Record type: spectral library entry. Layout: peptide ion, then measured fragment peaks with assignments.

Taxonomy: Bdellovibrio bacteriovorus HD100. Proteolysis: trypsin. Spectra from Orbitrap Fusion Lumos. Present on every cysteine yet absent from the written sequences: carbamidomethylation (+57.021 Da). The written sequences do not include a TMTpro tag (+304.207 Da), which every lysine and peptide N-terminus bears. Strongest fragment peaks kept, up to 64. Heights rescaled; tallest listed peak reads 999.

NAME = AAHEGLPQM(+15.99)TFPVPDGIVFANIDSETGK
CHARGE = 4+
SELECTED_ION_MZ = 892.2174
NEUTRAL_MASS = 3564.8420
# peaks
120.081,144 F immonium
213.087,171 int. PD
226.817,701
226.833,190
230.169,83
270.108,394 int. PDG
305.215,88 cleaved tag
314.134,272
326.170,131
333.155,122 int. FAN
355.196,340
373.154,83 int. PQM(+15.99)
383.193,249 int. PDGI
385.708,140 b5(2+)
427.218,179
442.251,121 b6(2+)
451.320,756 y1
454.266,104
456.190,91
482.258,181 int. PDGIV
508.341,779 y2
522.352,286
544.239,74
554.806,242 b8(2+)
580.316,83
590.283,76
609.388,678 y3
623.408,274
628.324,158 b9(2+)
669.841,360 b10-18(2+)
670.343,370 b10-17(2+)
678.849,210 b10(2+)
724.452,275
730.378,133
738.885,140
743.376,337 b11-18(2+)
743.877,346 b11-17(2+)
752.381,708 b11(2+)
770.412,142 b5
825.465,338 y5
836.441,148
850.440,999 b13(2+)
883.496,721 b6
922.482,153 y6-18
940.489,607 y6
956.480,75 b15(2+)
984.994,316 b16(2+)
985.492,435 b16(2+)+i
986.519,104
1041.542,202 b17(2+)
1042.033,302
1053.570,87 y7
1109.610,71
1167.611,67 y8
1239.663,101
1258.643,105
1412.635,97
1494.709,75
1503.759,111 b11
1504.759,134 b11+i
1700.877,136
2177.002,69
2947.824,75
2982.198,239
Est. probability: 99%

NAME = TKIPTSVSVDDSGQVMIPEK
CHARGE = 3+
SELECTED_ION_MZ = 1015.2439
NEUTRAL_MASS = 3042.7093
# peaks
226.812,76
226.828,159
229.568,10
230.171,30
233.180,16
257.441,10
305.215,24 cleaved tag
339.211,49 y3(2+)
406.262,23 b1
412.270,11
419.788,19 b2(2+)
451.320,168 y1
462.330,30
476.328,101 b3(2+)
505.278,11
516.278,16
575.379,34 b5(2+)
577.768,11
580.363,44 y2
618.894,66 b6(2+)
654.430,28
659.414,23
659.922,26 b7-17(2+)
668.431,67 b7(2+)
676.413,39
677.415,999 y3
702.937,37 b8-18(2+)
704.434,23
711.945,91 b8(2+)
752.474,38 b9-18(2+)
761.477,22 b9(2+)
790.500,170 y4
809.985,12 b10-18(2+)
818.992,67 b10(2+)
838.563,69 b2
867.505,16 b11-18(2+)
876.503,92 b11(2+)
920.021,61 b12(2+)
921.539,112 y5
948.534,82 b13(2+)
951.650,150 b3
957.045,100
998.568,68
1003.560,41 b14-18(2+)
1012.560,304 b14(2+)
1020.605,52 y6
1062.096,168 b15(2+)
1127.615,36 b16(2+)
1128.117,61 b16(2+)+i
1149.753,22 b5
1155.868,16
1236.791,21 b6
1335.849,31 b7
1422.863,14
1442.304,19
1442.786,14
1636.981,24 b10
1863.984,15
1869.852,29
2604.758,13
2980.957,52
Est. probability: 99%

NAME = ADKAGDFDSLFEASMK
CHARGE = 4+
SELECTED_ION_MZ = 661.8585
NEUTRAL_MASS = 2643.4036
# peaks
120.080,447 F immonium
226.812,51
226.828,81
230.169,32
233.180,32
249.122,61 int. FE-28
252.097,18
263.102,37 int. DF
277.117,179 int. FE
291.684,42 y2(2+)
305.214,47 cleaved tag
307.139,16
332.123,37 int. FDS-18
332.210,23
348.155,21 int. FEA
350.133,12 int. FDS
376.250,30 b1
388.287,45
389.559,16
450.315,33
451.319,799 y1
462.293,198 b3(2+)
491.277,61 b2
497.309,20
497.812,209 b4(2+)
499.931,18
505.935,53
526.323,106 b5(2+)
528.296,28
582.359,362 y2
583.836,662 b6(2+)
643.372,18
651.380,31 y3-18
657.370,153 b7(2+)
665.883,21
669.391,441 y3
714.883,584 b8(2+)
740.429,261 y4
744.401,81
749.393,685 b9-18(2+)
758.398,999 b9(2+)
800.943,191
805.936,277 b10-18(2+)
814.941,587 b10(2+)
869.471,98 y5
888.475,94 b11(2+)
938.995,13
952.997,67 b12(2+)
1005.528,19
1007.524,17
1016.538,34 y6
1023.026,29 b14-18(2+)
1025.517,11
1267.622,34
1273.635,10
1336.642,22
1354.656,18
1355.658,23
1361.680,15
1439.739,12
1440.747,14
1449.730,15
1467.749,15
1468.737,25
Est. probability: 99%

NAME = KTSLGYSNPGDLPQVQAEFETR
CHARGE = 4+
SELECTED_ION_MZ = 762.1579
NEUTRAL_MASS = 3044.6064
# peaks
226.118,166 int. PQ
226.821,598
233.180,77
270.108,351 int. PGD
276.165,128 y2
305.213,83 cleaved tag
325.186,94 int. PQV
355.196,62
368.229,117
418.299,55
434.256,68
451.320,116
468.276,61
505.843,63
519.342,71
519.843,120 b4(2+)
548.363,293
548.856,53
552.275,143 y4
571.307,142
579.375,59
594.285,87 y10-17(2+)
602.799,288 y10(2+)
615.888,141
629.886,281 b6(2+)
664.397,123 b7-18(2+)
670.336,194
673.401,348 b7(2+)
681.317,119 y5
682.412,116
721.416,175 b8-18(2+)
730.422,999 b8(2+)
740.422,325
740.754,617
752.354,231 y6
836.946,114
853.984,74
854.544,331
855.963,79 b11-18(2+)
856.459,142 b11-17(2+)
864.466,76
864.972,931 b11(2+)
880.414,303 y7
921.511,147 b12(2+)
939.503,130
979.481,354 y8
1030.058,156
1038.575,82
1056.600,103
1062.067,73
1062.586,189
1090.513,72 y9-17
1107.534,138 y9
1139.626,80
1204.591,556 y10
1292.698,56
1299.701,54
1361.770,79
1362.729,427
1363.735,960
1367.744,261
1459.840,50 b8
2981.489,89
2982.232,65
Est. probability: 99%